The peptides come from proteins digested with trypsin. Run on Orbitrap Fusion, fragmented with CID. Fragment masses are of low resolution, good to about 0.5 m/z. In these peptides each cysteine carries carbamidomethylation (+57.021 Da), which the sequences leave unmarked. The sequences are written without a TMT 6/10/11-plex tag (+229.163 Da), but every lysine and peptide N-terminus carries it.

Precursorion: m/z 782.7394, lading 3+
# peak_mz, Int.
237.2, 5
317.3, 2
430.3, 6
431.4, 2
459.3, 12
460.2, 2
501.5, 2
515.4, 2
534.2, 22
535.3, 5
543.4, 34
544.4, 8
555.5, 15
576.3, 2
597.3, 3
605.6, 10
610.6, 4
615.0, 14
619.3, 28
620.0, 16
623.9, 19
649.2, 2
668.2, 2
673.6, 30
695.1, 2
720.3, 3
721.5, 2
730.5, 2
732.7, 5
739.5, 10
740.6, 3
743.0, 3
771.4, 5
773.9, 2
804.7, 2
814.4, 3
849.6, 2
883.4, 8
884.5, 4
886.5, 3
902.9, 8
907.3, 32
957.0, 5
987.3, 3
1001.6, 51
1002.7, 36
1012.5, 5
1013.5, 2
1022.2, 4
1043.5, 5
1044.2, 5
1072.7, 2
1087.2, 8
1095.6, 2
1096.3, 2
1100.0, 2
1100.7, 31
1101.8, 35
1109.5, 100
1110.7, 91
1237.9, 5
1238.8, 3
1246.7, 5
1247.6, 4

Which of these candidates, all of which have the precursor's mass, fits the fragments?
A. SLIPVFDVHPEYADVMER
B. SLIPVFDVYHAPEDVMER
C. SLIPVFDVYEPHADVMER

A, SLIPVFDVHPEYADVMER.

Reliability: 0.99
Annotated peaks: 534.2 (y4+) | 649.2 (y5+) | 720.3 (y6+) | 883.4 (y7+) | 1012.5 (y8+) | 1109.5 (y9+) | 555.5 (y9++) | 1246.7 (y10+) | 623.9 (y10++) | 673.6 (y11++) | 902.9 (y15++) | 317.3 (b1+) | 430.3 (b2+) | 543.4 (b3+) | 739.5 (b5+) | 886.5 (b6+) | 1001.6 (b7+) | 1100.7 (b8+) | 1237.9 (b9+) | 619.3 (b9++) | 732.7 (b11++) | 849.6 (b13++) | 907.3 (b14++) | 1022.2 (b16++) | 615.0 (y10-H2O++) | 515.4 (a3+) | 431.4 (b2+ isotope) | 535.3 (y4+ isotope) | 544.4 (b3+ isotope) | 740.6 (b5+ isotope) | 884.5 (y7+ isotope) | 1002.7 (b7+ isotope) | 1013.5 (y8+ isotope) | 1238.8 (b9+ isotope) | 1247.6 (y10+ isotope)